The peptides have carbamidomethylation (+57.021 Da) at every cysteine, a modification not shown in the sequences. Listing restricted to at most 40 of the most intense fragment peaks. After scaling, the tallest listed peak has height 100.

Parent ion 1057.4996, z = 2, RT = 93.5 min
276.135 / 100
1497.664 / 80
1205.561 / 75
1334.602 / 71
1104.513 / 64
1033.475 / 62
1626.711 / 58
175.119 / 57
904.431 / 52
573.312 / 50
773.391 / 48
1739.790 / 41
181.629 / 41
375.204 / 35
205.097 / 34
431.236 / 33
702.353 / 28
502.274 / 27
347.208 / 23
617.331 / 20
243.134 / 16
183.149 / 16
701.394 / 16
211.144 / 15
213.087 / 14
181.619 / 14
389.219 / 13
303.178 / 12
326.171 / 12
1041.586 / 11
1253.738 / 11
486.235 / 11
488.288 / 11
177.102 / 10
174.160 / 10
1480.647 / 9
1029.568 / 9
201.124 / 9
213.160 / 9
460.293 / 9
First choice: GFAVLEYETAEMAEAAQQR
Probability correct: 0.99
Molecular formula: C91H140N24O32S
Calculated monoisotopic mass: 2112.9786 Da
Intensity explained: 84%
Order not fixed by the main ion series: G1-F2
Annotated peaks:
y1 175.12
a2 177.10
b2 205.10
int(VL) 213.16
int(LE) 243.13
b3 276.14
y2 303.18
a4 347.21
b4 375.20
y3 431.24
a5 460.29
b5 488.29
y4 502.27
y5 573.31
b6 617.33
y6 702.35
y7 773.39
y8 904.43
y9 1033.48
y10 1104.51
y11 1205.56
y12 1334.60
y13-17 1480.65
y13 1497.66
y14 1626.71
y15 1739.79

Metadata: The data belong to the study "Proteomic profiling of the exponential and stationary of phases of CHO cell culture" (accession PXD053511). The origin of the sample is Cricetulus griseus. The sample: strain: CHO-K1GS (non-antibody producing); material: cell pellet; medium: CD FortiCHO with 4 mM L-glutamine; treatment: cycloheximide before harvest; dose: 100 µg/ml for 5 min; time: 96 h (exponential phase). The digesting enzyme was trypsin. The mass spectrometer used was Orbitrap Eclipse, with HCD as the fragmentation method.